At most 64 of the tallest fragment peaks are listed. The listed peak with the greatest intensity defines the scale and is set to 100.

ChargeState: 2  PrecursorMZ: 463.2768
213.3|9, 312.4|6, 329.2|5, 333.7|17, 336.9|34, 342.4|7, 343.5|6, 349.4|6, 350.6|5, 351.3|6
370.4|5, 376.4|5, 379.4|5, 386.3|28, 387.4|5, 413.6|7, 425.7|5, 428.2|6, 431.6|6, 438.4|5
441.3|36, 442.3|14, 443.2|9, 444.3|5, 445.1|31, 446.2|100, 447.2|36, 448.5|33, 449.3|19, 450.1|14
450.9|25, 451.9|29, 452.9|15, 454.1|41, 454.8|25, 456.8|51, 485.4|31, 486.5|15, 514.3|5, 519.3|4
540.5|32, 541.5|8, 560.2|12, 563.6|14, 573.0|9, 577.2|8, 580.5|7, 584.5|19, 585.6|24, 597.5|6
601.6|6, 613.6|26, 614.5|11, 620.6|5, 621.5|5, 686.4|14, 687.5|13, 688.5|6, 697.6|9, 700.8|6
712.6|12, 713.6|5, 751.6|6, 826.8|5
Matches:
- DLLVVGPGR 99%
Mods: none
Chemical formula: C41H72N12O12
Error: -0.2 ppm
Intensity explained: 26%
Cleavages seen: 6 of 8
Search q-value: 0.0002
Observed mass: 924.539 Da
Order not shown by the fragments: D1-L2, P7-G8
Annotated peaks:
213.3|9 = ?, 312.4|6 = ?, 329.2|5 = y3, 333.7|17 = ?, 336.9|34 = ?, 342.4|7 = b3, 343.5|6 = ?, 349.4|6 = y7++, 350.6|5 = ?, 351.3|6 = ?
370.4|5 = ?, 376.4|5 = ?, 379.4|5 = ?, 386.3|28 = y4, 387.4|5 = y4 isotope, 413.6|7 = ?, 425.7|5 = ?, 428.2|6 = ?, 431.6|6 = ?, 438.4|5 = ?
441.3|36 = b4, 442.3|14 = b4 isotope, 443.2|9 = ?, 444.3|5 = ?, 445.1|31 = ?, 446.2|100 = ?, 447.2|36 = ?, 448.5|33 = ?, 449.3|19 = ?, 450.1|14 = ?
450.9|25 = ?, 451.9|29 = ?, 452.9|15 = ?, 454.1|41 = precursor-H2O++, 454.8|25 = ?, 456.8|51 = ?, 485.4|31 = y5, 486.5|15 = ?, 514.3|5 = ?, 519.3|4 = ?
540.5|32 = b5, 541.5|8 = b5 isotope, 560.2|12 = ?, 563.6|14 = ?, 573.0|9 = ?, 577.2|8 = ?, 580.5|7 = ?, 584.5|19 = y6, 585.6|24 = ?, 597.5|6 = b6
601.6|6 = ?, 613.6|26 = ?, 614.5|11 = ?, 620.6|5 = ?, 621.5|5 = ?, 686.4|14 = ?, 687.5|13 = ?, 688.5|6 = ?, 697.6|9 = y7, 700.8|6 = ?
712.6|12 = ?, 713.6|5 = ?, 751.6|6 = b8, 826.8|5 = ?

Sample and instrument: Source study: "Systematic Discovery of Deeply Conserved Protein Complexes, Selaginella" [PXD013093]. organism=Selaginella moellendorffii. Recorded for this sample: run type: fraction series; material: green tissue; extract: native protein extract, size exclusion chromatography; fraction: SEC fraction 12. Digestion enzyme: trypsin. What were the spectra measured on? Orbitrap Fusion Lumos. Expect fragment mass errors of up to 0.5 m/z.